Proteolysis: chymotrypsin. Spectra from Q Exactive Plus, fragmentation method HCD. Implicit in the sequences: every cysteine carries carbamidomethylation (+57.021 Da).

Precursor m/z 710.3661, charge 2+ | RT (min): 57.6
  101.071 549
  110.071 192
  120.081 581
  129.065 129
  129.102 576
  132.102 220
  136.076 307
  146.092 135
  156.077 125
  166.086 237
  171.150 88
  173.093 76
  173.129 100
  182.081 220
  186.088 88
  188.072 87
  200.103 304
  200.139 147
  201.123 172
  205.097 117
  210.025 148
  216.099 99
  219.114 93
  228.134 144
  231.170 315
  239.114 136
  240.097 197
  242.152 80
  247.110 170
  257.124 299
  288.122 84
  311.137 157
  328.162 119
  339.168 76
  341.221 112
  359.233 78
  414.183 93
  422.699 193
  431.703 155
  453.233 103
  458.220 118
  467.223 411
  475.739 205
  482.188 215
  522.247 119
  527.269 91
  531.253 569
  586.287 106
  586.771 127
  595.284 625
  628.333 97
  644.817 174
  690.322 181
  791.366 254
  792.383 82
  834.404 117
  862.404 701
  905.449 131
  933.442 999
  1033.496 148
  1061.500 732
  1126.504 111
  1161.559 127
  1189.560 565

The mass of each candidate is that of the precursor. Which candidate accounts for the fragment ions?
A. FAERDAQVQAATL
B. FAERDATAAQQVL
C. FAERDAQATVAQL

Pick B, FAERDATAAQQVL. How many b and y ions match? 4 for A, 15 for B and 4 for C.

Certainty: firm, 99%
Fragment matches:
Q immonium: 101.071
F immonium: 120.081
y1: 132.102
internal-AT: 173.093
internal-AQ: 200.103
internal-QV-CO: 200.139
b2: 219.114
internal-QV: 228.134
y2: 231.170
internal-QQ: 257.124
internal-AQQ: 328.162
y3-H2O: 341.221
y3: 359.233
b8-H2O^2+: 422.699
b8^2+: 431.703
b9-H2O^2+: 458.220
b9^2+: 467.223
b10-H2O^2+: 522.247
b10^2+: 531.253
b11-NH3^2+: 586.771
b11^2+: 595.284
b12^2+: 644.817
b6: 690.322
b7: 791.366
a8: 834.404
b8: 862.404
a9: 905.449
b9: 933.442
b10: 1061.500
a11: 1161.559
b11: 1189.560